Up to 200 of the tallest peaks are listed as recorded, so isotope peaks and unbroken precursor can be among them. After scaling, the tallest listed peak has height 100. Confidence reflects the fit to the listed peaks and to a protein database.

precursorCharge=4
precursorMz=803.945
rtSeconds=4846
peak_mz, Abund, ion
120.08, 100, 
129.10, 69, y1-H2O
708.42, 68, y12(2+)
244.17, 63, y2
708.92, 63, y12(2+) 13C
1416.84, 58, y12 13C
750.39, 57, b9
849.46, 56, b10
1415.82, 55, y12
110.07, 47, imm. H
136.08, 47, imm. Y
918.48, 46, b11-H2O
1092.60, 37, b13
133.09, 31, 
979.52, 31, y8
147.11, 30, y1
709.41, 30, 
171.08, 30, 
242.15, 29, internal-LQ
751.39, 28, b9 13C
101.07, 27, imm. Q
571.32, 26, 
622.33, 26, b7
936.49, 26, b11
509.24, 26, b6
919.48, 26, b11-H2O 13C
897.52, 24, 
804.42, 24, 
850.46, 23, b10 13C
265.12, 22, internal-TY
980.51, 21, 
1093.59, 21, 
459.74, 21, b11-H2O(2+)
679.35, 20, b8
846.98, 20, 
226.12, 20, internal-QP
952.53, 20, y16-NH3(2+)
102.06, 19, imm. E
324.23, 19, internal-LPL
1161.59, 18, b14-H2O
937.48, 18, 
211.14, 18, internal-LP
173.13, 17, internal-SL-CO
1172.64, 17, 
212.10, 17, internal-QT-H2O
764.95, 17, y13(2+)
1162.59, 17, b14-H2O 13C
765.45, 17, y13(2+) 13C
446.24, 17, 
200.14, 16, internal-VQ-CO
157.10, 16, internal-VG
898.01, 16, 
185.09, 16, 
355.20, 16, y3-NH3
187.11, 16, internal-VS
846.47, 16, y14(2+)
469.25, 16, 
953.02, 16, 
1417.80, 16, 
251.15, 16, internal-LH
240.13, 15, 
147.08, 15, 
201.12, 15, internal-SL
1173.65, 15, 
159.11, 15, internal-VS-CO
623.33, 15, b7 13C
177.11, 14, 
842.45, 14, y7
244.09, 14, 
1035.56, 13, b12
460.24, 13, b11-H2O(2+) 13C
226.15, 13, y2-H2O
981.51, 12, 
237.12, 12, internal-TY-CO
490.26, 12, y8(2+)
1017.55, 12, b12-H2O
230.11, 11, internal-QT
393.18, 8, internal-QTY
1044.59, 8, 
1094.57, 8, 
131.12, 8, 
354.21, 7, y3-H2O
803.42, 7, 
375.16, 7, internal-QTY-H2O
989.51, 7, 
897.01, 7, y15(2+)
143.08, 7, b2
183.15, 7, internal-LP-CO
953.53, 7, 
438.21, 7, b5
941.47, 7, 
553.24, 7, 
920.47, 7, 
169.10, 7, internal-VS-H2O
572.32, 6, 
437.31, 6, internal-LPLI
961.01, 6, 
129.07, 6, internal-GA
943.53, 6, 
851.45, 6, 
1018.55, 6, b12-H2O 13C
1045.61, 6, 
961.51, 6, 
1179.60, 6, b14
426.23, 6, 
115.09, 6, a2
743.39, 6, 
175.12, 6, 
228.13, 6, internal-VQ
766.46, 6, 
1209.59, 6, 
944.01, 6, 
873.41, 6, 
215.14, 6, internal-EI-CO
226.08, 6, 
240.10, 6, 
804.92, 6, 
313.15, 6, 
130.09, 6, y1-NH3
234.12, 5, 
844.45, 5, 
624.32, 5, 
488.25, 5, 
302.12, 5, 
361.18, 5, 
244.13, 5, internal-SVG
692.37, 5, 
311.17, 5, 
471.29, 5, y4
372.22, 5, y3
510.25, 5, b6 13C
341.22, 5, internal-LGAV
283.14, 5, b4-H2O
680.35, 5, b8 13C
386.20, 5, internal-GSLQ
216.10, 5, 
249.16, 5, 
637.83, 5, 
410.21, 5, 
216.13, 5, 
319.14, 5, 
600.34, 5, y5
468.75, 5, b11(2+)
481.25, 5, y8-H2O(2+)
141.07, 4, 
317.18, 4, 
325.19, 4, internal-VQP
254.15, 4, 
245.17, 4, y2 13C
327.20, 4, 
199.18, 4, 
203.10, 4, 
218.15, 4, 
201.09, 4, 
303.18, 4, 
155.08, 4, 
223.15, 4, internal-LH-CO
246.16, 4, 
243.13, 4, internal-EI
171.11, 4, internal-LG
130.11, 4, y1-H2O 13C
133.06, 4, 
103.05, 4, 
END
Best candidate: AAASHALGAVSVGSLQTYLPLILHEIEVQPK (confident, 98%)
Modified residues: none | Chemical formula: C146H238N38O43 | Intensity explained: 66% | Cleavages seen: 22 of 30 | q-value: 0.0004 | Neutral mass: 3211.751 Da

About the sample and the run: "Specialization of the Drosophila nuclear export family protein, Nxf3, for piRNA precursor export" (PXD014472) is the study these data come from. Sample source (organism): Drosophila melanogaster. Experimental condition: strain: w1118; material: ovary; genotype: wild type (control); time: 3-5 days old; treatment: Nxf3 immunoprecipitation; extract: anti-Nxf3 immunoprecipitate, on-bead trypsin digest. Enzyme: trypsin. Instrument = Q Exactive HF; fragmentation = HCD.